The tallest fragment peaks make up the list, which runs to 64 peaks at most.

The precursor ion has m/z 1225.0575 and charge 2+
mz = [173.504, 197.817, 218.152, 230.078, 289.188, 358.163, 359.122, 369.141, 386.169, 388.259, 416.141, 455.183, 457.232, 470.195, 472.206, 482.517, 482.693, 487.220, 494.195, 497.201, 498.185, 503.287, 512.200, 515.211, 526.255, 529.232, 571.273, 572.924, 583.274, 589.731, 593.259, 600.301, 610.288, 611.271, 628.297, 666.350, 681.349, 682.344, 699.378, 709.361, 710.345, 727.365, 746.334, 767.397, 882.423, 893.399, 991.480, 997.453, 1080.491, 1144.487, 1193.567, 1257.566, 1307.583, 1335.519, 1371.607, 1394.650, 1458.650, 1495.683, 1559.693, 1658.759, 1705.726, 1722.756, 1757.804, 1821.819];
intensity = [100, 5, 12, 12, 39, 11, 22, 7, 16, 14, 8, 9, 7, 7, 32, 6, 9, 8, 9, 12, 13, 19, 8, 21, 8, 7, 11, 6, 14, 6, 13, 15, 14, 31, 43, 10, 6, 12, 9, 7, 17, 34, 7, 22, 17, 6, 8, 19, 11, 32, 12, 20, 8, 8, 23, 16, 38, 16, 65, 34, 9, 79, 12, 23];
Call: GVNDELVYTSNLM(ox)DDTYDVAAK
Chance of being right: 99%
Formula: C104H161N25O41S | Precursor mass error: +0.1 ppm | Matched intensity: 73% | Cleavages seen: 17 of 21 | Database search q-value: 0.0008 | Order not shown by the fragments: G1-D4, A21-K22
Labelled peaks: 218.152 (y2), 289.188 (y3), 388.259 (y4), 503.287 (y5), 666.350 (y6), 767.397 (y7), 882.423 (y8), 997.453 (y9), 1144.487 (y10), 1257.566 (y11), 1371.607 (y12), 1458.650 (y13), 1559.693 (y14), 1722.756 (y15), 1821.819 (y16), 386.169 (b4), 515.211 (b5), 628.297 (b6), 727.365 (b7), 991.480 (b9), 1080.491 (y10-CH4SO), 1193.567 (y11-CH4SO), 1394.650 (y13-CH4SO), 1658.759 (y15-CH4SO), 1705.726 (y15-NH3), 369.141 (b4-NH3), 497.201 (b5-H2O), 498.185 (b5-NH3), 610.288 (b6-H2O), 611.271 (b6-NH3), 709.361 (b7-H2O), 710.345 (b7-NH3), 487.220 (a5), 600.301 (a6), 230.078 (internal-ND), 358.163 (internal-DEL), 359.122 (internal-NDE), 457.232 (internal-DELV), 472.206 (internal-NDEL)

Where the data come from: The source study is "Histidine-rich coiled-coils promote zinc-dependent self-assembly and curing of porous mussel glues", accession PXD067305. Species sampled: Mytilus edulis. The study examines a histidine-rich mussel foot protein (mefp-12) and its role in zinc-dependent assembly and curing of mussel adhesive plaques. Gel bands of mussel glue proteins were analysed by proteomics to identify proteins. Proteolysis was carried out with trypsin. Acquired on Orbitrap Fusion.